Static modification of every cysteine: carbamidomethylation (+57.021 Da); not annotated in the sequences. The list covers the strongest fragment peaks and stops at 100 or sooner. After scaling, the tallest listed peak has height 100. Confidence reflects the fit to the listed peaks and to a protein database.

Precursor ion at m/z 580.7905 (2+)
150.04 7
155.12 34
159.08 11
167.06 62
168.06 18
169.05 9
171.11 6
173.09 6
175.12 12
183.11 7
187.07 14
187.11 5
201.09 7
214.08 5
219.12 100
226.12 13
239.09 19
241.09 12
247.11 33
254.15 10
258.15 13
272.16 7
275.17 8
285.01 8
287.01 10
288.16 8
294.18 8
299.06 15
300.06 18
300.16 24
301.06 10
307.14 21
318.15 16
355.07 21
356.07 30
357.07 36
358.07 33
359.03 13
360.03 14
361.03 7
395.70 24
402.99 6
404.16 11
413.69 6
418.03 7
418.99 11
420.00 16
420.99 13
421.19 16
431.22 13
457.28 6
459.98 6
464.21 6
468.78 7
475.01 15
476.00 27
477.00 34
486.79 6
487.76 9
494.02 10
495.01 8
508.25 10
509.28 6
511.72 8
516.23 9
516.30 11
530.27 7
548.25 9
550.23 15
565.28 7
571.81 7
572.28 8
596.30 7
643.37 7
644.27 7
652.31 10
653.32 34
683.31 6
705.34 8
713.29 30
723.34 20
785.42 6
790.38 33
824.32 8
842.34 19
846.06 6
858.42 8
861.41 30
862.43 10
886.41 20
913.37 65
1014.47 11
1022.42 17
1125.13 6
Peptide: DAIAHGSAYQK (high, 99%)
Modified residues: none
Formula: C50H77N15O17
Calculated mass: 1159.5622 Da
Error: +3.7 ppm
Share of listed intensity explained: 23%
Cleavages seen: 9 of 10
Measured neutral mass: 1159.566 Da
Ion assignments: 653.32 y6+ | 790.38 y7+ | 861.41 y8+ | 395.70 y7++ | 300.16 b3+ | 723.34 b8+ | 886.41 b9+ | 187.07 b2+ | 258.15 y2-NH3+ | 431.22 y8++ | 159.08 a2+ | 1014.47 b10+ | 652.31 b7+ | 508.25 b5+ | 487.76 y9++ | 705.34 b8-H2O+ | 275.17 y2+ | 572.28 prec-NH3++ | 272.16 a3+ | 596.30 y5+ | 565.28 b6+ | 509.28 y4+

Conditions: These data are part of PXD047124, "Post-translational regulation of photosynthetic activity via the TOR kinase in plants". The analysed material came from Nicotiana benthamiana. Conditions of this sample: material: leaf; treatment: biotin labelling; time: 2 h; extract: streptavidin enrichment of biotinylated proteins. Proteolysis was carried out with trypsin. The instrument was Q Exactive, and the fragmentation method was HCD.